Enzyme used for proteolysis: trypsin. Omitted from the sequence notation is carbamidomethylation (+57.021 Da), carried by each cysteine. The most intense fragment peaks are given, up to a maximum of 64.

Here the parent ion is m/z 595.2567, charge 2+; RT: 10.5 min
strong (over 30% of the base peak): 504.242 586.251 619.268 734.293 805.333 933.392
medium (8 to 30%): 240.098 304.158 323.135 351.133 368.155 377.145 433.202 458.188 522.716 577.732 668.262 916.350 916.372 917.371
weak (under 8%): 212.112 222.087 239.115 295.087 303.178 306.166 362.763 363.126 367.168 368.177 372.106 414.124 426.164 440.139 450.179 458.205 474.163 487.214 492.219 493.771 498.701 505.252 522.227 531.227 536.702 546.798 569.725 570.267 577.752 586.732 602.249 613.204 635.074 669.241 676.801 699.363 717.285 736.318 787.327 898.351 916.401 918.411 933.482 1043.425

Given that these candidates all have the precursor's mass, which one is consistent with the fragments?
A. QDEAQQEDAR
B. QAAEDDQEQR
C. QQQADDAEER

It is C, QQQADDAEER.

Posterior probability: 99%
Peak annotations: precursor-H2O 2+ = 586.251, y6 = 734.293, y7 = 805.333, y8 = 933.392, y5 = 619.268, y4 = 504.242, b3-NH3 = 368.155, y3 = 433.202, y2 = 304.158, y8-H2O 2+ = 458.188, y9-NH3 2+ = 522.716, y8-NH3 = 916.372, b6-H2O = 668.262, b2-NH3 = 240.098, y5-NH3 = 602.249, y4-NH3 = 487.214, y9-H2O 2+ = 522.227, y9-H2O = 1043.425, b6-NH3 = 669.241, b2-H2O = 239.115, b3-H2O = 367.168, y7-H2O = 787.327, y9 2+ = 531.227